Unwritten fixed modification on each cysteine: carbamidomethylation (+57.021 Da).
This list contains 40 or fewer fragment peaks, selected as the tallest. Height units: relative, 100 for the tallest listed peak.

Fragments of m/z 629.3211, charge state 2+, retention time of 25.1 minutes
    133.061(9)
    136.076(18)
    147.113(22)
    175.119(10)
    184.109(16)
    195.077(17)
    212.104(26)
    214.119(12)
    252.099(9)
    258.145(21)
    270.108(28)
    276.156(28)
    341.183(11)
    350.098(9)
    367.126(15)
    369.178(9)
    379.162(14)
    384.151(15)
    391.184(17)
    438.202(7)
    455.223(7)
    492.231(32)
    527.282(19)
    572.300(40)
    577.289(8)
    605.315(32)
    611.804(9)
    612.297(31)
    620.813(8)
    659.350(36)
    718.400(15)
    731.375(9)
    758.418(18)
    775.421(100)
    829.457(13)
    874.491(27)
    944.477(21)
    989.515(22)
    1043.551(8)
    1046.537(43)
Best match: NPGDVGLLTDEK
Reliability: very strong
Modified residues: none | Chemical formula: C53H88N14O21 | Precursor mass error: +2.2 ppm | Intensity explained: 67% | Backbone bonds with an ion: 11 of 11 | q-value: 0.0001 | Residues whose order the peaks leave open: none
What each peak is: 147.113 y1 | 184.109 a2 | 195.077 b2-NH3 | 212.104 b2 | 252.099 b3-NH3 | 258.145 y2-H2O | 270.108 int. PGD | 276.156 y2 | 367.126 b4-NH3 | 369.178 int. PGDV | 384.151 b4 | 391.184 y3 | 492.231 y4 | 572.300 y11 2+ | 605.315 y5 | 620.813 p-NH3 2+ | 718.400 y6 | 775.421 y7 | 874.491 y8 | 989.515 y9 | 1046.537 y10
Apparently also in the isolation window: VNVDAVGGEALGR (2+, m/z 628.84): 175.119 y1 | 214.119 b2 | 659.350 y7 | 758.418 y8 | 829.457 y9 | 944.477 y10 | 1043.551 y11

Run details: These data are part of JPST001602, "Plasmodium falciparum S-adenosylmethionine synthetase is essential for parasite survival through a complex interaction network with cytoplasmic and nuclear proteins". Sample conditions: organism: Plasmodium falciparum; strain: NF54; extract: streptavidin pull-down of biotinylated proteins; method: nanoLC-MS/MS Orbitrap Exploris 480 DDA positive mode. Proteins were digested with trypsin. Precursors were fragmented using HCD.